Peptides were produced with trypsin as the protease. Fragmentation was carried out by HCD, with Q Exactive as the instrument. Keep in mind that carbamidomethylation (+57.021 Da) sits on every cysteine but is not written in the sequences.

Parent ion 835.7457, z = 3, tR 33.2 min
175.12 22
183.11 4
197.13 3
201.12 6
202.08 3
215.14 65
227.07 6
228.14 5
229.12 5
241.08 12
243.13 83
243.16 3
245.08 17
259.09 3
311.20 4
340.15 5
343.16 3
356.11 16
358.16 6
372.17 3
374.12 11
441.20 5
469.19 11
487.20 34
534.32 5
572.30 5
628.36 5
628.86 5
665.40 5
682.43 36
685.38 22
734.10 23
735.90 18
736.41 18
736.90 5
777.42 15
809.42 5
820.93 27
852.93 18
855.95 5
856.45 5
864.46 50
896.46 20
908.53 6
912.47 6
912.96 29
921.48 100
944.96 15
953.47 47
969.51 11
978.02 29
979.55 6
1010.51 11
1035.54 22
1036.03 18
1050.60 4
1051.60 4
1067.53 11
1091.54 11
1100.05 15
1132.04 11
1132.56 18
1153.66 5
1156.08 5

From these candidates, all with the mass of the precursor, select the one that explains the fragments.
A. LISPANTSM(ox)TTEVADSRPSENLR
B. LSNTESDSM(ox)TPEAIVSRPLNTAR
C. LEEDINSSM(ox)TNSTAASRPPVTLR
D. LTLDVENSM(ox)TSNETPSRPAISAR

C = LEEDINSSM(ox)TNSTAASRPPVTLR.

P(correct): 99%
Marked peaks: 175.12: y1+ +R | 682.43: y6+ | 534.32: y10++ | 628.36: y12++ +ST | 685.38: y13++ +N | 735.90: y14++ +T | 809.42: y15++ +M(ox) | 852.93: y16++ +S | 896.46: y17++ +S | 953.47: y18++ +N | 1067.53: y20++ +DI | 1132.04: y21++ +E | 243.13: b2+ +LE | 372.17: b3+ +E | 487.20: b4+ +D | 665.40: y6-NH3+ | 908.53: y8-NH3+ | 979.55: y9-NH3+ | 1050.60: y10-NH3+ | 777.42: y15-CH4SO++ | 820.93: y16-CH4SO++ | 921.48: y18-CH4SO++ | 944.96: y18-NH3++ | 1100.05: y21-CH4SO++ | 469.19: b4-H2O+ | 215.14: a2+ | 183.11: internal VT-H2O | 197.13: internal PV | 201.12: internal VT | 202.08: internal NS | 227.07: internal ED-H2O | 228.14: internal IN | 229.12: internal DI | 241.08: internal EE-H2O | 245.08: internal ED | 259.09: internal EE | 343.16: internal DIN | 356.11: internal EED-H2O | 358.16: internal EDI | 374.12: internal EED | 628.86: y12++ M+1 | 736.41: y14++ M+1 | 1051.60: y10-NH3+ M+1